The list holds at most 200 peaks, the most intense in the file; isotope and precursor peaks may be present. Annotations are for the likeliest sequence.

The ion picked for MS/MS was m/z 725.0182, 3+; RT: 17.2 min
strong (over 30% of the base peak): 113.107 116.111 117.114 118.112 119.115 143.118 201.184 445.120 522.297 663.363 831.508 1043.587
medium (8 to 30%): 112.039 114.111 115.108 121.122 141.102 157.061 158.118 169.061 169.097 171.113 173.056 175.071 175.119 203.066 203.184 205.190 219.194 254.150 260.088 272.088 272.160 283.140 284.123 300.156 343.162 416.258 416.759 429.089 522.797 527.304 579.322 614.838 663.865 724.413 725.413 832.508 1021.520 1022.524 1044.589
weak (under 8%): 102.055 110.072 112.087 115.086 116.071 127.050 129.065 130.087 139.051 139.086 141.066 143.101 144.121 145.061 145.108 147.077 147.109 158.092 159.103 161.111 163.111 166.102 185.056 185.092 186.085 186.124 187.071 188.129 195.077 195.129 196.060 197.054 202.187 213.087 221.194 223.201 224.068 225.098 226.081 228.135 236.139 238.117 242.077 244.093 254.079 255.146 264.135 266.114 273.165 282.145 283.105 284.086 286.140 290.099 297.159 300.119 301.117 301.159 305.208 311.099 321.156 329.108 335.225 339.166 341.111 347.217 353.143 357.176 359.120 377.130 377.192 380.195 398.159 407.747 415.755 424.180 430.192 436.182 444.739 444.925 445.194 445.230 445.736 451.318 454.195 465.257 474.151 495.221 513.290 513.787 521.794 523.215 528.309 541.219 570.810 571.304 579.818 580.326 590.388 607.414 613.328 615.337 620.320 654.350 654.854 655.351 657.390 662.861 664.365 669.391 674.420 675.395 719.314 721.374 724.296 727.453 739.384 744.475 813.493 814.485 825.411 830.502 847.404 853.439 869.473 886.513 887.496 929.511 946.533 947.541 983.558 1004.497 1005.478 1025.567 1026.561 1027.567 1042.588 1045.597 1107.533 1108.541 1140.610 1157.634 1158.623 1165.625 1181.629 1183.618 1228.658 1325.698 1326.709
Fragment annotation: 175.12 y1 +R | 607.41 y2 +K[iTRAQ8plex] | 744.48 y3 +H | 831.51 y4 +S | 416.26 y4²⁺ | 946.53 y5 +D | 1043.59 y6 +P | 522.30 y6²⁺ | 1157.63 y7 +N | 579.32 y7²⁺ | 1228.66 y8 +A | 614.84 y8²⁺ | 663.36 y9²⁺ +P | 187.07 b2 +[Acetyl]-SG | 300.16 b3 +L | 357.18 b4 +G | 158.09 y1-NH3 | 590.39 y2-NH3 | 727.45 y3-NH3 | 813.49 y4-H2O | 814.49 y4-NH3 | 407.75 y4-NH3²⁺ | 929.51 y5-NH3 | 465.26 y5-NH3²⁺ | 1025.57 y6-H2O | 1026.56 y6-NH3 | 513.29 y6-H2O²⁺ | 513.79 y6-NH3²⁺ | 1140.61 y7-NH3 | 570.81 y7-NH3²⁺ | 654.85 y9-NH3²⁺ | 169.06 b2-H2O | 282.15 b3-H2O | 339.17 b4-H2O | 454.20 b5-H2O | 541.22 b6-H2O | 102.06 a1 | 272.16 a3 | 228.14 internal GLG | 242.08 internal GDS-H2O | 260.09 internal GDS | 272.09 internal DSS-H2O | 283.14 internal PAN | 284.12 internal DPA | 286.14 internal LGD | 290.10 internal DSS | 300.12 internal SDP | 343.16 internal GLGD | 377.13 internal DSSS | 380.20 internal PANP | 495.22 internal PANPD | 657.39 internal SHK[iTRAQ8plex] | 869.47 internal PDSHK[iTRAQ8plex] | 110.07 immonium H | 112.09 immonium R-NH3 | 305.21 intact tag | 113.11 tag reporter | 114.11 tag reporter | 115.11 tag reporter | 116.11 tag reporter | 117.11 tag reporter | 118.11 tag reporter | 119.12 tag reporter | 121.12 tag reporter | 273.17 a3 iso1 | 301.16 b3 iso1 | 416.76 y4²⁺ iso1 | 522.80 y6²⁺ iso1 | 571.30 y7-NH3²⁺ iso1 | 579.82 y7²⁺ iso1 | 580.33 y7²⁺ iso2 | 615.34 y8²⁺ iso1 | 655.35 y9-NH3²⁺ iso1 | 663.87 y9²⁺ iso1 | 664.37 y9²⁺ iso2 | 832.51 y4 iso1 | 947.54 y5 iso1 | 1027.57 y6-NH3 iso1 | 1044.59 y6 iso1 | 1045.60 y6 iso2 | 1158.62 y7 iso1
Ranking:
1. [Acetyl]-SGLGDSSSDPANPDSHK[iTRAQ8plex]R, 99%
Modifications: acetylation on the N-terminus and an iTRAQ 8-plex tag on K17
Calculated mass: 2172.0350 Da
Cleavages seen: 12 of 17
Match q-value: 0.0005
Order not fixed by the main ion series: S1-G2, D5-D9

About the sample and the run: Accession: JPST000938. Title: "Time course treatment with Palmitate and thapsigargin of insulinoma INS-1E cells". The sample derives from Rattus rattus. The sample: material: INS-1E insulinoma cells; strain: INS-1E. Peptides were produced with trypsin as the protease. Precursors were fragmented using HCD; instrument: LTQ Orbitrap Velos.